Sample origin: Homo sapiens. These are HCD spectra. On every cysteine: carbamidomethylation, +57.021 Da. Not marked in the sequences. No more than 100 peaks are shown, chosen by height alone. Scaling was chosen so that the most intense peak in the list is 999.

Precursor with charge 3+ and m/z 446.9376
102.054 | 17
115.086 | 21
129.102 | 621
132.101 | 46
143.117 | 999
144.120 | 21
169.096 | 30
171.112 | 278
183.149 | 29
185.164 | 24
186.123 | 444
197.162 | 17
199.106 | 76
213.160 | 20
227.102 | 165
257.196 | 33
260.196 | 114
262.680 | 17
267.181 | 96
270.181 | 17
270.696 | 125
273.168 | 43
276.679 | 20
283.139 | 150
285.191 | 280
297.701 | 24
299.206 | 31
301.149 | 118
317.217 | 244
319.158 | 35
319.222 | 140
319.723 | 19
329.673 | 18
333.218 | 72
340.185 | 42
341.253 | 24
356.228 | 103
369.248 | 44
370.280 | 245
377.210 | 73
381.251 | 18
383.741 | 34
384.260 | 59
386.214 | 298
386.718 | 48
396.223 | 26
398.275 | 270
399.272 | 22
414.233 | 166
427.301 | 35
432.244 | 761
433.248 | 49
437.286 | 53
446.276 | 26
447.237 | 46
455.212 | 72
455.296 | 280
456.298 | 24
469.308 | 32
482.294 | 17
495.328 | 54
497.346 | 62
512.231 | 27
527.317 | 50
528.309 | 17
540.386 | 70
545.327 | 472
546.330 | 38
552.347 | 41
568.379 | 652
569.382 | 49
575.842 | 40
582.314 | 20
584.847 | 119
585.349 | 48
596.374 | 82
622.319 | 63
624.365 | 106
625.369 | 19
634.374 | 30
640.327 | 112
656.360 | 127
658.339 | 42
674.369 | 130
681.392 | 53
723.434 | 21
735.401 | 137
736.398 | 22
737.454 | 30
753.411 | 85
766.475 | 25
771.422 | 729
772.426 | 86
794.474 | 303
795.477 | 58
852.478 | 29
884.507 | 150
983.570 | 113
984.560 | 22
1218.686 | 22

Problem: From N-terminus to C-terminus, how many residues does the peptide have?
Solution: Peptide length = 13 residues.

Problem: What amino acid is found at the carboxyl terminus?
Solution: Leucine or isoleucine, symbol L/I.

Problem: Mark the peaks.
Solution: 143.117 a2 | 432.244 y4 | 771.422 y7 | 568.379 b6 | 545.327 y5 | 186.123 int GK | 794.474 b8 | 386.214 y7^2 | 285.191 int VGK | 455.296 b5 | 171.112 b2 | 398.275 int GKVI | 317.217 y3 | 414.233 y4-H2O | 227.102 int PE | 884.507 y8 | 674.369 y6 | 656.360 y6-H2O | 584.847 y11^2 | 301.149 int N(deam)GK | 260.196 y2 | 983.570 y9 | 640.327 int PELN(deam)GK | 356.228 b4 | 772.426 y7+i | 753.411 y7-H2O | 199.106 int PE-CO | 377.210 y7-H2O^2 | 455.212 int PELN(deam) | 333.218 b7^2 | 540.386 a6 | 384.260 int VGKV | 795.477 b8+i | 437.286 b5-H2O | 569.382 b6+i | 433.248 y4+i | 386.718 y7^2+i | 585.349 y11^2+i | 132.101 y1 | 273.168 y5^2 | 340.185 int IPE | 575.842 y11-H2O^2 | 546.330 y5+i | 427.301 a5 | 299.206 y3-H2O | 512.231 int PELN(deam)G | 766.475 a8 | 185.164 int VI-CO | 456.298 b5+i | 341.253 int KVI | 144.120 a2+i | 213.160 int VI | 102.054 imm. E

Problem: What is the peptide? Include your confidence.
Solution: AVGKVIPELN(deam)GKL
Match confidence: confident, 99%

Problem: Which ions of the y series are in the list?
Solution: y1, y2, y3, y4, y5, y6, y7, y8, y9 and y11.